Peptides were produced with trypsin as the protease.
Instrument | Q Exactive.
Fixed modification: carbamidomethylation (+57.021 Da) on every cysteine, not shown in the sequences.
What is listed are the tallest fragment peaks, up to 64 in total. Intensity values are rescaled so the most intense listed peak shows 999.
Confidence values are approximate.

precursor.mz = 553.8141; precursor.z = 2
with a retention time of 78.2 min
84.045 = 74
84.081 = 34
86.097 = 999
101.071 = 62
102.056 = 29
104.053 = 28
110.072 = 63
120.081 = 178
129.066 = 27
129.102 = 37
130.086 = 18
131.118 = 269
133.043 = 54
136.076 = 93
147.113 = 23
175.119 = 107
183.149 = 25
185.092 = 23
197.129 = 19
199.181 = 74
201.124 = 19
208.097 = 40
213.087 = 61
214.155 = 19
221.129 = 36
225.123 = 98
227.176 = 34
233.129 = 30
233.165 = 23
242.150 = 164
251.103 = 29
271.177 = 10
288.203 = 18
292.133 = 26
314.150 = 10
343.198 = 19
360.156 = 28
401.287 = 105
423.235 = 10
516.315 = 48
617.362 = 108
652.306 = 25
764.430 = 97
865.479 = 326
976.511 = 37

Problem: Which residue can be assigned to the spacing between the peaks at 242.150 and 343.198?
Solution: The gap comes to 101.048. The residue that fits is threonine (T), residue mass 101.048.

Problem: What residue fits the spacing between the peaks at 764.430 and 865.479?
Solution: The peaks are 101.049 apart, matching threonine (T) with residue mass 101.048.

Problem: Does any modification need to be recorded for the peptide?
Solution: None.

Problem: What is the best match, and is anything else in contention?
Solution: LQTELSFLR (high)

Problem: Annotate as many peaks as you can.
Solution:
- E-H2O immonium, 84.045
- L/I immonium, 86.097
- Q immonium, 101.071
- E immonium, 102.056
- F immonium, 120.081
- y1, 175.119
- internal-LS, 201.124
- a2, 214.155
- b2-NH3, 225.123
- b2, 242.150
- y2-NH3, 271.177
- y2, 288.203
- b3, 343.198
- y6, 764.430
- y7, 865.479
- y8-NH3, 976.511

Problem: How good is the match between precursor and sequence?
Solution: theoretical_mz=553.8139; error=+0.4 ppm.

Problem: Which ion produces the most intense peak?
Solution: m/z 86.097, ion L/I immonium, the immonium ion of leucine or isoleucine.